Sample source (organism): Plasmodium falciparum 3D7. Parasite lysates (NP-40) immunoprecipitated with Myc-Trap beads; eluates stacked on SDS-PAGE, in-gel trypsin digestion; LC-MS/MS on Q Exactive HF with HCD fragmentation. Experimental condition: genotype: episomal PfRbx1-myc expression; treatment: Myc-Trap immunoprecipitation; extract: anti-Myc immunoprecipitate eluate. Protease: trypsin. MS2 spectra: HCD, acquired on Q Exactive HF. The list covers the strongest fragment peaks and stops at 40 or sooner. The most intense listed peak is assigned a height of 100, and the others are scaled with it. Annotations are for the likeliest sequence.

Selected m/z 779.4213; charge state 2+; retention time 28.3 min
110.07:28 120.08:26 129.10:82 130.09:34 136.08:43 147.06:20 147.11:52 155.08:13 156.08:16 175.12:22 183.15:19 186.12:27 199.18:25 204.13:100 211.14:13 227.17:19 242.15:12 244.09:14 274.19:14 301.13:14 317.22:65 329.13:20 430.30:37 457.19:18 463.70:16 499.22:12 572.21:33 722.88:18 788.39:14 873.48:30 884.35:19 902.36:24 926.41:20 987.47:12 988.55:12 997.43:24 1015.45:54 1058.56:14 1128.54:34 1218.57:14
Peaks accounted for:
ion	m/z
y1 +K	147.11
y2 +G	204.13
y3 +L	317.22
y4 +I	430.30
y14(2+)	722.88
b2 +LP	211.14
b10	1015.45
b11 +I	1128.54
y1-H2O	129.10
y1-NH3	130.09
y2-H2O	186.12
b9-H2O	926.41
b10-H2O	997.43
a2	183.15
PG internal	155.08
II-CO internal	199.18
II internal	227.17
QD internal	244.09
PGC[+71.0371] internal	329.13
PGC[+71.0371]Q internal	457.19
PGC[+71.0371]QD internal	572.21
Best match: LPGC[+71.0371]QDTGTAIILGK
Assignment confidence: fair